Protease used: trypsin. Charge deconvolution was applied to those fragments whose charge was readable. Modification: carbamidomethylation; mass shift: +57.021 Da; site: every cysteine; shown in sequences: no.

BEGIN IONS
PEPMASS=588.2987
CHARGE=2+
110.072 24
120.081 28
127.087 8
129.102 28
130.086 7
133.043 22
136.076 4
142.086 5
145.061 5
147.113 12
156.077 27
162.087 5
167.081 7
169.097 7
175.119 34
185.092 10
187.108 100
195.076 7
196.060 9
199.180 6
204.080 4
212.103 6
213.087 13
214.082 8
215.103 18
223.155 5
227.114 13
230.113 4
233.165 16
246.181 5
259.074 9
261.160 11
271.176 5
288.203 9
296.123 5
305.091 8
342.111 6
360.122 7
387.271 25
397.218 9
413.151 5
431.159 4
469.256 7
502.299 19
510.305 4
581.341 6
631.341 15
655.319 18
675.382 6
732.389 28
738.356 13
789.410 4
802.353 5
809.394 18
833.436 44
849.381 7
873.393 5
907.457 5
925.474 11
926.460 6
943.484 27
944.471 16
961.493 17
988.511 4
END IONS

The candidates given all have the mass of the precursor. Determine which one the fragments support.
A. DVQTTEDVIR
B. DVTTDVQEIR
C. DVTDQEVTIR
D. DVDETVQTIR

Choice A (DVQTTEDVIR).

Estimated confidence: 99%
Labelled peaks: 187.11 a2; 833.44 y7; 175.12 y1; 732.39 y6; 943.48 y8-H2O; 387.27 y3; 502.30 y4; 215.10 b2; 961.49 y8; 944.47 y8-NH3; 631.34 y5; 288.20 y2; 212.10 internal-QT-H2O; 271.18 y2-NH3; 230.11 internal-QT